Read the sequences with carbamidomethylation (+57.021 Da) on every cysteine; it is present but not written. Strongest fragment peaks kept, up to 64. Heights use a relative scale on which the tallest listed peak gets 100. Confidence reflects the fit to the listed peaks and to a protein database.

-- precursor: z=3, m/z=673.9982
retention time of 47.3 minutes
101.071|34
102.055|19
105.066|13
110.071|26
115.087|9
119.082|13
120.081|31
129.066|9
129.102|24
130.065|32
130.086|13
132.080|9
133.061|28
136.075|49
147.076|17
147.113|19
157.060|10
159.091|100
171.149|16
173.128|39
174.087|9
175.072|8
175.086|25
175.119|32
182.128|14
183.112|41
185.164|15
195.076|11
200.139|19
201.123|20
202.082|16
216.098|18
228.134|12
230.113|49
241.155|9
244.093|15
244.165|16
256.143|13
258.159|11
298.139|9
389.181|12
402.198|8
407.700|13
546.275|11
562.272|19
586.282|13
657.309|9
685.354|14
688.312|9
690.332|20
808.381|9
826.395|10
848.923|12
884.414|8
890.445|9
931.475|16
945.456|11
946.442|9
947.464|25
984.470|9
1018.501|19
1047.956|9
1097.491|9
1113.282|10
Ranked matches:
1. TQIDQVESTAGSLQGQW[+15.9949]R, likely
Measured neutral mass: 2018.973 Da
Peak identities: 175.12 (y1+) | 562.27 (y4+) | 690.33 (y5+) | 890.45 (y7+) | 947.46 (y8+) | 1018.50 (y9+) | 230.11 (b2+) | 586.28 (b5+) | 685.35 (b6+) | 984.47 (b9-H2O+) | 216.10 (int(AGS)) | 101.07 (imm Q) | 102.06 (imm E) | 159.09 (imm W)

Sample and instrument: Species in the dataset: Homo sapiens and Mycobacterium tuberculosis H37Rv. Experimental condition: material: exhaled breath condensate; extract: total protein, trypsin digest. Protease for the digest: trypsin. Mass spectrometer used: Q Exactive HF-X.